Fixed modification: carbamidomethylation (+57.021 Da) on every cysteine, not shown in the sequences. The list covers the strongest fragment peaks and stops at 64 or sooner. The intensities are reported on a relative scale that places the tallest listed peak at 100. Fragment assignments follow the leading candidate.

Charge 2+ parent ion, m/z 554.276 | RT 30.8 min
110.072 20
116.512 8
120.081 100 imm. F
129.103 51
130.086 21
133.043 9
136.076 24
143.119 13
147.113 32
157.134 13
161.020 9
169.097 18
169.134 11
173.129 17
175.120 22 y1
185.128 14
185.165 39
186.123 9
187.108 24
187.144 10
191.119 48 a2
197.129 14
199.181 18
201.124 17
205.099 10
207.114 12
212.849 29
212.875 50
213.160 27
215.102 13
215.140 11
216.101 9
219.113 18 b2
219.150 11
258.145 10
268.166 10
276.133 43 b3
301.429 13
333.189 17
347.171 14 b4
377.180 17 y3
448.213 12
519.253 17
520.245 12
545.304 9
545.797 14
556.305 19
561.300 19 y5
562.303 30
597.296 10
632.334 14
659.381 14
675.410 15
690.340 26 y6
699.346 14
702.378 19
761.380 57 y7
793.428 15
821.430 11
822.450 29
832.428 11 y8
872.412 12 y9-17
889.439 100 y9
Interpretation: AFGAAEAISDR (confidence 99%)
Modified residues: none; Calculated monoisotopic mass: 1106.5356 Da; Explained intensity: 36%; Backbone bonds with an ion: 7 of 10; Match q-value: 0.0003; Protein: Cathepsin B (ctsba, Q6PH75); Location: 109-119; Organism: Danio rerio; Measured neutral mass: 1106.537 Da

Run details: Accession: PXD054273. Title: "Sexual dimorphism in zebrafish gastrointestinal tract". Sampled organism(s): Danio rerio. Proteins were proteolysed with trypsin. For these measurements the instrument was Q Exactive HF and fragmentation was done by HCD.